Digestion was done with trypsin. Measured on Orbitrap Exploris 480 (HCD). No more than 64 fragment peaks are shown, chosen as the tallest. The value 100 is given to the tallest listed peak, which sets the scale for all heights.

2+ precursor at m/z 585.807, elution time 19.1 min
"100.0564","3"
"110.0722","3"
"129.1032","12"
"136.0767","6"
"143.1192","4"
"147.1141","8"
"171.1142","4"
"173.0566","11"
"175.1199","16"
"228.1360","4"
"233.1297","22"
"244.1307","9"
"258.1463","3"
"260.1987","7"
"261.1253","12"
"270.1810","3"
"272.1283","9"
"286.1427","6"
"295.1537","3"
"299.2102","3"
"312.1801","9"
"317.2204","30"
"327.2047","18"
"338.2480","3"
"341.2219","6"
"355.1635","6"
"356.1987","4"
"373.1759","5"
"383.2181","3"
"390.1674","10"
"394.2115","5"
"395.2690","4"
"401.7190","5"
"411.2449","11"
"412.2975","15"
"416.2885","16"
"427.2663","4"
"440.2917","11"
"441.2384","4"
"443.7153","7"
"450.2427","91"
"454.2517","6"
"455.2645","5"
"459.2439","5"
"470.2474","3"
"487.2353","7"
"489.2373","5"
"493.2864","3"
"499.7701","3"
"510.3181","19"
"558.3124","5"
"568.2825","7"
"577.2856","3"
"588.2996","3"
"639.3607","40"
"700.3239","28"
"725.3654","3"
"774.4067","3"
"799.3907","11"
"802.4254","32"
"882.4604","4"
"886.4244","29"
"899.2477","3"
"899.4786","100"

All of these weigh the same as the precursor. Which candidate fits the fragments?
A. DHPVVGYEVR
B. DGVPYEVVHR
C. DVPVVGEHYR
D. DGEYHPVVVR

Final answer: B, DGVPYEVVHR.

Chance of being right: 90%
Fragment assignments: 110.0722 = H immonium, 136.0767 = Y immonium, 173.0566 = b2, 175.1199 = y1, 233.1297 = internal PY-CO, 244.1307 = a3, 261.1253 = internal PY, 272.1283 = b3, 295.1537 = y2-NH3, 312.1801 = y2, 390.1674 = internal PYE, 401.7190 = y6^2, 411.2449 = y3, 441.2384 = y7-H2O^2, 450.2427 = y7^2, 489.2373 = internal VPYE, 493.2864 = y4-NH3, 510.3181 = y4, 577.2856 = precursor-NH3^2, 639.3607 = y5, 725.3654 = internal PYEVVH, 802.4254 = y6, 882.4604 = y7-NH3, 899.4786 = y7
Apparently also in the isolation window: DGLSVDMAAHR (2+, m/z 586.28): 286.1427 = b3, 373.1759 = b4, 383.2181 = y3, 454.2517 = y4, 700.3239 = y6, 799.3907 = y7, 886.4244 = y8